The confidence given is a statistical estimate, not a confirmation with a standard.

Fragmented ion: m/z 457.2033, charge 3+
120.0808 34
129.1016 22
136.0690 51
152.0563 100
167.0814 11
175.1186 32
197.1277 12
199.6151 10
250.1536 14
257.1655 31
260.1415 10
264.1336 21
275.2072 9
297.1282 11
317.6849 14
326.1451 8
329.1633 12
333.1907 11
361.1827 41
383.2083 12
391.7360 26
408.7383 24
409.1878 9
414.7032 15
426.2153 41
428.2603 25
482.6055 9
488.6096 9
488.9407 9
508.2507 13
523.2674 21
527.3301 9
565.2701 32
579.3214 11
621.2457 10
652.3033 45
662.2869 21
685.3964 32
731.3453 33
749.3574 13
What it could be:
- KMS(ph)PPPSGFGER (confidence 99%)
Modified residues: phosphorylation on S3
Formula: C56H89N16O20PS
Calculated monoisotopic mass: 1368.5897 Da
Matched intensity: 41%
Backbone bonds with an ion: 7 of 11
Protein's organism: Homo sapiens
Peptide ends: one end was not made by the enzyme
Peak assignments: {"120.0808": "imm(F)", "175.1186": "y1", "260.1415": "b2", "329.1633": "b3-H3PO4", "361.1827": "y3", "414.7032": "y8-H2O^2", "426.2153": "b4-H3PO4", "508.2507": "y4", "523.2674": "b5-H3PO4", "565.2701": "y5", "621.2457": "b5", "652.3033": "y6", "731.3453": "y7-H2O", "749.3574": "y7"}

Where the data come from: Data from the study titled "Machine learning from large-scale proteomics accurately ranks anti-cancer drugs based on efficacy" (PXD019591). Organism: Homo sapiens. Enzyme: trypsin. Mass spectrometer: Q Exactive Plus.